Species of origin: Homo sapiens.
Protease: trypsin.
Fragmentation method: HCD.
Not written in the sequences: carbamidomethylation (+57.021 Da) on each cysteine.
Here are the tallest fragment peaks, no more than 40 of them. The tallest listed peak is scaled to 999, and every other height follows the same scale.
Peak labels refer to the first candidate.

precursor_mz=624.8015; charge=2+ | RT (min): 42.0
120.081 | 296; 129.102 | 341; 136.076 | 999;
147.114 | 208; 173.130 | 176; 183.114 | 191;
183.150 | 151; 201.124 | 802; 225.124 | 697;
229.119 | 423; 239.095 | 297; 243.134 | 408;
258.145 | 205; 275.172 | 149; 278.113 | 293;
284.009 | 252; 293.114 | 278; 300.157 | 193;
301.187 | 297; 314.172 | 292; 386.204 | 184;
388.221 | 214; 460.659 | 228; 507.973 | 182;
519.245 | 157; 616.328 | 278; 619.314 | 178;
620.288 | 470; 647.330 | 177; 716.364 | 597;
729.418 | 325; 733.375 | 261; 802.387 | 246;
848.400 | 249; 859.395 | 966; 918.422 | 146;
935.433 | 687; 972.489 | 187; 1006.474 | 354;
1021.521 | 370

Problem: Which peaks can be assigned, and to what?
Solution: 147.114: y(1) +K, 275.172: y(2) +Q, 519.245: y(4) +DE, 620.288: y(5) +T, 733.375: y(6) +I, 848.400: y(7) +D, 935.433: y(8) +S, 1006.474: y(9) +A, 243.134: b(2) +[+42.0106]-SL, 314.172: b(3) +A, 129.102: y(1)-18, 258.145: y(2)-17, 386.204: y(3)-18, 225.124: b(2)-18

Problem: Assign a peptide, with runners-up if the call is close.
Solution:
1. [+42.0106]-SLASDITDEQK (99%)